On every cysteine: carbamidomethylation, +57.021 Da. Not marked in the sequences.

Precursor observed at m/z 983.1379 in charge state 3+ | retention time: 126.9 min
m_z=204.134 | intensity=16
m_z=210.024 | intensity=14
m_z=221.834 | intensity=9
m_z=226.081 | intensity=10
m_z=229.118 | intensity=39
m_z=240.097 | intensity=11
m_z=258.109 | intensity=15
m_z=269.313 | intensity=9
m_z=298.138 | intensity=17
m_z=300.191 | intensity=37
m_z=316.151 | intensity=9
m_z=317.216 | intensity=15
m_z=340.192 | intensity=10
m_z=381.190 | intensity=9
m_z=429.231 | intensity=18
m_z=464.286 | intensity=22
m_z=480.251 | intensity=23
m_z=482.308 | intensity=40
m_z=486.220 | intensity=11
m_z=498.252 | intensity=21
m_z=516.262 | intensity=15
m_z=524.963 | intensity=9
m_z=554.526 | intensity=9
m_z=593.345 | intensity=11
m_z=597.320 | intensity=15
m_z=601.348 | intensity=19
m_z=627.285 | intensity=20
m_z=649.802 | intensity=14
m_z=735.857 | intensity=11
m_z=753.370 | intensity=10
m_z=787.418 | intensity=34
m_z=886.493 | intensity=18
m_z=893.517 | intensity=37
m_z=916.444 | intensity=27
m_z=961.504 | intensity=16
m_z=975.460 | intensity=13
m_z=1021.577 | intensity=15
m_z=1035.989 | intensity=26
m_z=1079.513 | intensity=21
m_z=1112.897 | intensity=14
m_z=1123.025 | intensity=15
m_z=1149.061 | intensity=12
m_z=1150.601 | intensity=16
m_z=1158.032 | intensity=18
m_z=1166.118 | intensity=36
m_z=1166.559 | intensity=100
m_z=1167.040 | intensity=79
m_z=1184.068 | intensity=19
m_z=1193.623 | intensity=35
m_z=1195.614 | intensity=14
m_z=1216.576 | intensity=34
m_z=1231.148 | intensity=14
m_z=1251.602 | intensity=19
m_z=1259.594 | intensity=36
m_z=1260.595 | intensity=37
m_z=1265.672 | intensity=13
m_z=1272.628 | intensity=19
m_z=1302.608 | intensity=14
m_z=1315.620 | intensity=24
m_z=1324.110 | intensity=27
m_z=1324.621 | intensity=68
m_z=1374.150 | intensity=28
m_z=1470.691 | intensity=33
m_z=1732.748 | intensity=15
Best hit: SLVESVSSSPNKESNEEEQVWHFLGK at M+1
How sure: 55%
Measured neutral mass: 2946.392 Da (M+1 peak)
Annotation: y_2 204.13, VES-H2O internal 298.14, b_3 300.19, VES internal 316.15, y_3 317.22, b_4 429.23, y_4 464.29, EEQV internal 486.22, b_5-H2O 498.25, b_5 516.26, b_6-H2O 597.32, y_5 601.35, y_6 787.42, y_7 886.49, y_17(2+) 1035.99, y_18(2+) 1079.51, y_19(2+) 1123.03, y_20-NH3(2+) 1158.03, y_20(2+) 1166.56, y_22(2+) 1259.59, y_10 1272.63, b_23(2+) 1315.62, y_23(2+) 1324.11, y_23(2+)+i 1324.62

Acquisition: The study covers Homo sapiens and Mus musculus. Protein digestion was performed with trypsin. Mass spectrometer: Q Exactive.